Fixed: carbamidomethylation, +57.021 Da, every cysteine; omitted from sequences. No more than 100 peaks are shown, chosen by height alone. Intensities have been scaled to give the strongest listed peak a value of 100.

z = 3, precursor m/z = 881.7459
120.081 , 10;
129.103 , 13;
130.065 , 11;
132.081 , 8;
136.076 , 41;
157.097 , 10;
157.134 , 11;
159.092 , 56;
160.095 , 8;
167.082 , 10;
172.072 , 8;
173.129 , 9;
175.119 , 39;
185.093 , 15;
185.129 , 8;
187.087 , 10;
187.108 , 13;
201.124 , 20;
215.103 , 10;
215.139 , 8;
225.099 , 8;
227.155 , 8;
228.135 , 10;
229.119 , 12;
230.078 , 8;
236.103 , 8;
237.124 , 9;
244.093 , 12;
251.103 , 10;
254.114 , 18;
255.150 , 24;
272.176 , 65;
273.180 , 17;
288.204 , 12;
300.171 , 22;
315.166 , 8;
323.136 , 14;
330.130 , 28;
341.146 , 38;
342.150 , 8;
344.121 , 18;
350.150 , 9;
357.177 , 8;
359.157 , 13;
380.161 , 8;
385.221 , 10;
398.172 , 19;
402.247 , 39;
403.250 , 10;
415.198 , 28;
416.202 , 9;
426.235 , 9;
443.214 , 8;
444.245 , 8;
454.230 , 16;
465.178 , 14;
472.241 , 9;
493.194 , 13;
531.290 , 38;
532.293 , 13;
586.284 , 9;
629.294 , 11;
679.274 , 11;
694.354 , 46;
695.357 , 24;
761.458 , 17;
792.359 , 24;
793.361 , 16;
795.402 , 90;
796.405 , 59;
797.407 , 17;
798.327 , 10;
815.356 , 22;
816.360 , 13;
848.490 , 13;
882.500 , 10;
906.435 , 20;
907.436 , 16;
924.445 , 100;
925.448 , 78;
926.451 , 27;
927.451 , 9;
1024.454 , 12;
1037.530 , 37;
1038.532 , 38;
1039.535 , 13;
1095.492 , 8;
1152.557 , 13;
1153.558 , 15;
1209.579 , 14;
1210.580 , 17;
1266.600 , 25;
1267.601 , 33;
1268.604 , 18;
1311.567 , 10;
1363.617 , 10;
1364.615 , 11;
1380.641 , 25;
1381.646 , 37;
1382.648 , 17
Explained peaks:
136.076 → imm Y
157.097 → int. PS-CO
159.092 → imm W
160.095 → imm W 13C
167.082 → int. PS-H2O
172.072 → int. NG
173.129 → int. SI-CO
175.119 → y1
185.093 → int. PS
187.108 → int. DV-CO
201.124 → int. SI
215.103 → int. DV
228.135 → int. IN
229.119 → int. ID
230.078 → int. GGD
244.093 → int. EN
272.176 → a2
273.180 → a2 13C
288.204 → y2
300.171 → b2
315.166 → int. SIN
330.130 → int. DVD
344.121 → int. NGGD
357.177 → int. ENI
359.157 → int. PSSS
385.221 → y3-NH3
402.247 → y3
403.250 → y3 13C
415.198 → b3
416.202 → b3 13C
443.214 → int. IDVD
472.241 → int. PSSSI
493.194 → int. DVDY
531.290 → y4
532.293 → y4 13C
586.284 → int. PSSSIN
629.294 → b5
694.354 → y5
695.357 → y5 13C
792.359 → b6
793.361 → b6 13C
795.402 → y6
796.405 → y6 13C
797.407 → y6 13C2
906.435 → y7-H2O
907.436 → y7-H2O 13C
924.445 → y7
925.448 → y7 13C
926.451 → y7 13C2
927.451 → y7 13C3
1037.530 → y8
1038.532 → y8 13C
1039.535 → y8 13C2
1152.557 → y9
1153.558 → y9 13C
1209.579 → y10
1210.580 → y10 13C
1266.600 → y11
1267.601 → y11 13C
1268.604 → y11 13C2
1363.617 → y12-NH3
1364.615 → y12-NH3 13C
1380.641 → y12
1381.646 → y12 13C
1382.648 → y12 13C2
Possible identities:
#1 WIDVDYPSSSINGGDIETYENIR - 0.99
Mods: none
Monoisotopic mass: 2642.2136 Da
Share of listed intensity explained: 78%
Bond coverage: 16 of 22
Organism: Mus musculus
Observed mass: 2642.216 Da

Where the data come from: Source species: Mus musculus. Sample conditions: strain: C57BL/6J; material: isolated lung alveolar type 2 cells; genotype: Sftpc I73T knock-in with Emc3 deletion in AT2 cells (I73T/CreERT;Emc3 flox/flox). Cleaved with trypsin. Which instrument and fragmentation? Q Exactive HF and HCD.